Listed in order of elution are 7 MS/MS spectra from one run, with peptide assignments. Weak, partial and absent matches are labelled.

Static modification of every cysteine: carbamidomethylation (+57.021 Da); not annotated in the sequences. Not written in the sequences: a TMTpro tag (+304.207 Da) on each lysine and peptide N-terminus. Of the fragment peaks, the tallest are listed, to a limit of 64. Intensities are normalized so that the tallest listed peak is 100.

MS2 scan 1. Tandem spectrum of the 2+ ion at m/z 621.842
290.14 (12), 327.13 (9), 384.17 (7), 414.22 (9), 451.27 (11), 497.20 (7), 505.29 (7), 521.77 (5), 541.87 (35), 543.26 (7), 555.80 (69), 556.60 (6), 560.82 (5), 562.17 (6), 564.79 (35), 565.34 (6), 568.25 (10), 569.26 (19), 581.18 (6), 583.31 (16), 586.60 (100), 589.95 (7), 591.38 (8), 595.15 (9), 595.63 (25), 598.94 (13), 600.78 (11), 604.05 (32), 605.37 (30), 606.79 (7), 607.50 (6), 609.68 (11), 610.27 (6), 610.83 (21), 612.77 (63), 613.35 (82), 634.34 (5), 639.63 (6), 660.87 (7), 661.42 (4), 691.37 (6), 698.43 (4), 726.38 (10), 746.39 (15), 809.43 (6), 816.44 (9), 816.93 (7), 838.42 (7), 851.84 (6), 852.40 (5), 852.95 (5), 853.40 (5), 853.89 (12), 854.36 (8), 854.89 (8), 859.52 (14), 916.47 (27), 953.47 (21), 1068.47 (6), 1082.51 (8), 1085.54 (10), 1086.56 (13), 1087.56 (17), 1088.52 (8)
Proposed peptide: ETYVRDR (outside chance)
Fragment assignments:
290.14 12 y2
327.13 9 unassigned
384.17 7 unassigned
414.22 9 unassigned
451.27 11 unassigned
497.20 7 unassigned
505.29 7 unassigned
521.77 5 unassigned
541.87 35 unassigned
543.26 7 unassigned
555.80 69 unassigned
556.60 6 unassigned
560.82 5 unassigned
562.17 6 unassigned
564.79 35 unassigned
565.34 6 unassigned
568.25 10 unassigned
569.26 19 unassigned
581.18 6 unassigned
583.31 16 unassigned
586.60 100 unassigned
589.95 7 unassigned
591.38 8 unassigned
595.15 9 unassigned
595.63 25 unassigned
598.94 13 unassigned
600.78 11 unassigned
604.05 32 unassigned
605.37 30 unassigned
606.79 7 unassigned
607.50 6 unassigned
609.68 11 unassigned
610.27 6 unassigned
610.83 21 unassigned
612.77 63 p-H2O²⁺
613.35 82 unassigned
634.34 5 unassigned
639.63 6 unassigned
660.87 7 unassigned
661.42 4 unassigned
691.37 6 y5-NH3
698.43 4 b3
726.38 10 unassigned
746.39 15 unassigned
809.43 6 y6
816.44 9 unassigned
816.93 7 unassigned
838.42 7 unassigned
851.84 6 unassigned
852.40 5 unassigned
852.95 5 unassigned
853.40 5 unassigned
853.89 12 unassigned
854.36 8 unassigned
854.89 8 unassigned
859.52 14 unassigned
916.47 27 unassigned
953.47 21 b5
1068.47 6 b6
1082.51 8 unassigned
1085.54 10 unassigned
1086.56 13 unassigned
1087.56 17 unassigned
1088.52 8 unassigned

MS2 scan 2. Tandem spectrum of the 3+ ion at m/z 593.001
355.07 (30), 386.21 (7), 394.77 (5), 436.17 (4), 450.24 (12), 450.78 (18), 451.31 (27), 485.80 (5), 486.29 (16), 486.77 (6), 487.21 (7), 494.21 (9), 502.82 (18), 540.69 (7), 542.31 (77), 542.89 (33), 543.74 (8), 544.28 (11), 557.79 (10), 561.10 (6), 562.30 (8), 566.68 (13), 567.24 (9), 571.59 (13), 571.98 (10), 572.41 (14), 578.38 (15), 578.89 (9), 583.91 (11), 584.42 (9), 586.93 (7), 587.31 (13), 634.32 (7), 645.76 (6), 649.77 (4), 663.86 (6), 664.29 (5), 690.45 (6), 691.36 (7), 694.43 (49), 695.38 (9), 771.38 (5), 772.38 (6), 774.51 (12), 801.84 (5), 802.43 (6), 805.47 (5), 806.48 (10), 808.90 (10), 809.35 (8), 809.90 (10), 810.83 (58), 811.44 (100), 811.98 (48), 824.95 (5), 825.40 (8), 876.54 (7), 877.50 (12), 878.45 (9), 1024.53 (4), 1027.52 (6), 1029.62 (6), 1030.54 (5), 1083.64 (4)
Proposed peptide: unassigned

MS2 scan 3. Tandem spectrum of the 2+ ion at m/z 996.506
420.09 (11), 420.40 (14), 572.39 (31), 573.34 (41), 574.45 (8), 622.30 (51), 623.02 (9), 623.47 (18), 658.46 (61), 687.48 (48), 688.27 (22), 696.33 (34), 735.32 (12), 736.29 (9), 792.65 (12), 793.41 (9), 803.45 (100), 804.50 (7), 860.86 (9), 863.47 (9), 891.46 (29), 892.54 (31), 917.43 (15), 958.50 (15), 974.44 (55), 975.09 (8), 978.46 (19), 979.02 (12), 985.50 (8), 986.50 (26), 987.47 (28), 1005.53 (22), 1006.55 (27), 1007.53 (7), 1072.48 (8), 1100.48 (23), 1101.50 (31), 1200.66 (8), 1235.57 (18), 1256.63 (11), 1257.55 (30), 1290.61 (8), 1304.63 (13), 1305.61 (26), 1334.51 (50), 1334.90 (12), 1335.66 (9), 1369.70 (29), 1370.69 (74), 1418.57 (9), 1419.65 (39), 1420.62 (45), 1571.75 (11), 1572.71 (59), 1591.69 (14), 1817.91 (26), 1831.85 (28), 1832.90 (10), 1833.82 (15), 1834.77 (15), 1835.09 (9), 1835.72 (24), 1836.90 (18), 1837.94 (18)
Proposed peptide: not identified

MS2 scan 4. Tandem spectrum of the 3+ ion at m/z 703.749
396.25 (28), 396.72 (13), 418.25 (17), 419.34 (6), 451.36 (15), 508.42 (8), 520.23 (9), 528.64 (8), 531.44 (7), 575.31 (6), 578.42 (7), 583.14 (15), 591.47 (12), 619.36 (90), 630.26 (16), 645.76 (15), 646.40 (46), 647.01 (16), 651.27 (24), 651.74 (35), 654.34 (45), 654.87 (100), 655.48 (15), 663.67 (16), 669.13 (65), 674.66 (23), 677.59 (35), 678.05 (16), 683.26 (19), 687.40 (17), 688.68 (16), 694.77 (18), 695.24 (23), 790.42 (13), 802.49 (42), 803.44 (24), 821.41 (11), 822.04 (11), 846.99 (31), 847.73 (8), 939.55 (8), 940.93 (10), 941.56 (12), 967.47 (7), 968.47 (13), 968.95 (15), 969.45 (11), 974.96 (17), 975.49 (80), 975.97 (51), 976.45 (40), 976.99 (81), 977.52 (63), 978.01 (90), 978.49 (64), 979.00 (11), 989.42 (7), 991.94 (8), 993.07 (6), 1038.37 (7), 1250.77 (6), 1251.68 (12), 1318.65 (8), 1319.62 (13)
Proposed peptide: LIGVDWSQDALKR (outside chance)
Fragment assignments:
396.25 28 y4²⁺
396.72 13 unassigned
418.25 17 b1
419.34 6 b1 M+1
451.36 15 unassigned
508.42 8 unassigned
520.23 9 unassigned
528.64 8 unassigned
531.44 7 b2
575.31 6 unassigned
578.42 7 unassigned
583.14 15 unassigned
591.47 12 unassigned
619.36 90 unassigned
630.26 16 unassigned
645.76 15 unassigned
646.40 46 unassigned
647.01 16 unassigned
651.27 24 unassigned
651.74 35 unassigned
654.34 45 unassigned
654.87 100 y8²⁺
655.48 15 unassigned
663.67 16 unassigned
669.13 65 unassigned
674.66 23 unassigned
677.59 35 unassigned
678.05 16 unassigned
683.26 19 unassigned
687.40 17 b4
688.68 16 unassigned
694.77 18 unassigned
695.24 23 b10²⁺
790.42 13 y11²⁺
802.49 42 b5
803.44 24 b5 M+1
821.41 11 unassigned
822.04 11 unassigned
846.99 31 unassigned
847.73 8 unassigned
939.55 8 unassigned
940.93 10 unassigned
941.56 12 unassigned
967.47 7 unassigned
968.47 13 b12²⁺
968.95 15 unassigned
969.45 11 unassigned
974.96 17 unassigned
975.49 80 unassigned
975.97 51 unassigned
976.45 40 unassigned
976.99 81 unassigned
977.52 63 unassigned
978.01 90 unassigned
978.49 64 unassigned
979.00 11 unassigned
989.42 7 unassigned
991.94 8 unassigned
993.07 6 unassigned
1038.37 7 unassigned
1250.77 6 unassigned
1251.68 12 unassigned
1318.65 8 b9
1319.62 13 unassigned

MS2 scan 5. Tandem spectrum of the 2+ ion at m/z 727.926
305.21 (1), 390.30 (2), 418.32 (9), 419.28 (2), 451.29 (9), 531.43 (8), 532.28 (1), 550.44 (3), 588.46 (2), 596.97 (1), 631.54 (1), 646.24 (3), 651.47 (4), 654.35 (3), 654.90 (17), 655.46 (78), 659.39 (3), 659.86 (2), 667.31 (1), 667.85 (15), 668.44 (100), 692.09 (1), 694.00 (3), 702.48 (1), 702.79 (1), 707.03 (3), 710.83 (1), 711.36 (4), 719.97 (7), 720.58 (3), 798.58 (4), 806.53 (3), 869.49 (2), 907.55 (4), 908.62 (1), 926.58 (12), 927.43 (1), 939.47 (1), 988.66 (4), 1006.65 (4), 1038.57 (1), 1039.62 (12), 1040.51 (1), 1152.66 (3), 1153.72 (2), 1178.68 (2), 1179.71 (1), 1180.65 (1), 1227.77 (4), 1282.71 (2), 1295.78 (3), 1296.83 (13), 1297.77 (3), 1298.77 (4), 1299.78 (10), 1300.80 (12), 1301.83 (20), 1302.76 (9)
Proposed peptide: no confident match

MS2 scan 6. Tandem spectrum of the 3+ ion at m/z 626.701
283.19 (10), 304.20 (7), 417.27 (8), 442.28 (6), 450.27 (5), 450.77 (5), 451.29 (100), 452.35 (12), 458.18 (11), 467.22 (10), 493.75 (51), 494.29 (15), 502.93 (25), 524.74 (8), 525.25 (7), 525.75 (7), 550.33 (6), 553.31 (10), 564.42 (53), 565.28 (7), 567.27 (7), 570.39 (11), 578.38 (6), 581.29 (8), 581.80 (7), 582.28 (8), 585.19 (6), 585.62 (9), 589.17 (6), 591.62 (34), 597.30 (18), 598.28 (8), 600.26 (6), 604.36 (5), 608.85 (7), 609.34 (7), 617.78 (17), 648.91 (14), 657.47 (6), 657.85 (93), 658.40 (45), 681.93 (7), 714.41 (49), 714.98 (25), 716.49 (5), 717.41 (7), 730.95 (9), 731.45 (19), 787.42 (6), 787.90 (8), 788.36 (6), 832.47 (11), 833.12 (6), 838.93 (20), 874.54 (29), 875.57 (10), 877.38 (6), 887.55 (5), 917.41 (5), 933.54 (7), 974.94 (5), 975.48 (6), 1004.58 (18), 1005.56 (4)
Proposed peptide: none found

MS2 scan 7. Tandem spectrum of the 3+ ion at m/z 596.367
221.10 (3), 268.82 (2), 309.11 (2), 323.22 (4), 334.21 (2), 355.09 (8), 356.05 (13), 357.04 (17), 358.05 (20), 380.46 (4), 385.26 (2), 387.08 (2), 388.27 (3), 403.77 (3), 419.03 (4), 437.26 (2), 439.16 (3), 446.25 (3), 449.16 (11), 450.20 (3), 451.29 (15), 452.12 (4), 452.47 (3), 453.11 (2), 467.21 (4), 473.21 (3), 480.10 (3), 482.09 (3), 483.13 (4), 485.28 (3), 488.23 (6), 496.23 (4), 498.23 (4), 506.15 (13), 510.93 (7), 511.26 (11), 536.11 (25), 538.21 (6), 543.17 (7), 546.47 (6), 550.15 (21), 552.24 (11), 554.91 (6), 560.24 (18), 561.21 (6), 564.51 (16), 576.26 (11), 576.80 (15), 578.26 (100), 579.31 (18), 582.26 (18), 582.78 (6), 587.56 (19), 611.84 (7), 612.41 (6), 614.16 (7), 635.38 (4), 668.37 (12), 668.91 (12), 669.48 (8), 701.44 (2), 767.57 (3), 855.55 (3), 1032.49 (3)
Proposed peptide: not identified

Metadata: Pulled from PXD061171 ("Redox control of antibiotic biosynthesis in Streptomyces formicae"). Origin (species): Streptomyces formicae. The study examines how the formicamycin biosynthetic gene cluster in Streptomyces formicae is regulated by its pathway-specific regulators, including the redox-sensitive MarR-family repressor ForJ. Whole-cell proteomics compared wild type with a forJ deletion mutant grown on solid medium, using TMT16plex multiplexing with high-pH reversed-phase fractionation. The sample: material: whole-cell biomass; medium: SFM agar; time: 5 days growth. The proteins were cleaved with trypsin. Instrument: Orbitrap Eclipse; fragmentation: CID. Fragment tolerance: 0.5 m/z.